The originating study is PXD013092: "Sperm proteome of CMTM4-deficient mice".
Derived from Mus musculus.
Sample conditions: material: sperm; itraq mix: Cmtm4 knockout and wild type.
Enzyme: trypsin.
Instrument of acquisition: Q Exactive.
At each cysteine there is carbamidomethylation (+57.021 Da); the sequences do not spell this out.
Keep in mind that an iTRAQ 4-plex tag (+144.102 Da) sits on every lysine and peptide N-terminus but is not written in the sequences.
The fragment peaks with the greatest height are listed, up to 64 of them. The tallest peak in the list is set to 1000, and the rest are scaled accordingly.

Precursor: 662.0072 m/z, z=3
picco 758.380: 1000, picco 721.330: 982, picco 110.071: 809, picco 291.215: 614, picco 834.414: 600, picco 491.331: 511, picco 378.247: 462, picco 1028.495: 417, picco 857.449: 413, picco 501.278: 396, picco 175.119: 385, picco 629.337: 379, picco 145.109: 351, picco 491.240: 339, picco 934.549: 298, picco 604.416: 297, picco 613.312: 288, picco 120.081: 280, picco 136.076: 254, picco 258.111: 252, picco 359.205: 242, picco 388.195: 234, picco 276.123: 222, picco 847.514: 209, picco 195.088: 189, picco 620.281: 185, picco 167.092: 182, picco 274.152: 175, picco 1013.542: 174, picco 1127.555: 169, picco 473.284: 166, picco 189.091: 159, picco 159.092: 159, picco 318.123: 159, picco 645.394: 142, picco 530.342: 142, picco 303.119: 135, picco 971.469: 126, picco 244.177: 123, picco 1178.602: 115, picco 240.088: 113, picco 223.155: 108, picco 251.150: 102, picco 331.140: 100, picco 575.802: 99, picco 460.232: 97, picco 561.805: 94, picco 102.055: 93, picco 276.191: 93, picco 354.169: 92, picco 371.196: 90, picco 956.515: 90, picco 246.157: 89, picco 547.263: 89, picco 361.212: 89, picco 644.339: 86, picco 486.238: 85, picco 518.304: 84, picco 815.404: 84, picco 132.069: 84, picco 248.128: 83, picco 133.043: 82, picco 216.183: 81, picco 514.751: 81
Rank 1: ENIQEVVGHITEGVCR (99%)
PTMs: only the fixed ones; Bonds covered: 13 of 15; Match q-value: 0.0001; Protein: Conserved oligomeric Golgi complex subunit 6 (Cog6, Q8R3I3); Taxon: Mus musculus; Measured neutral mass: 1983.000 Da; Residues whose order the peaks leave open: G13-C15
Peak annotations: 175.119 = y1, 491.240 = y4, 620.281 = y5, 721.330 = y6, 834.414 = y7, 971.469 = y8, 486.238 = y8 2+, 1028.495 = y9, 514.751 = y9 2+, 1127.555 = y10, 274.152 = b1, 388.195 = b2, 501.278 = b3, 629.337 = b4, 758.380 = b5, 857.449 = b6, 956.515 = b7, 1013.542 = b8, 575.802 = b9 2+, 318.123 = y2-NH3, 246.157 = a1, 473.284 = a3, 167.092 = internal GH-CO, 195.088 = internal GH, 223.155 = internal HI-CO, 251.150 = internal HI, 258.111 = internal QE, 102.055 = E immonium, 110.071 = H immonium, 133.043 = C(cam) immonium, 145.109 = whole tag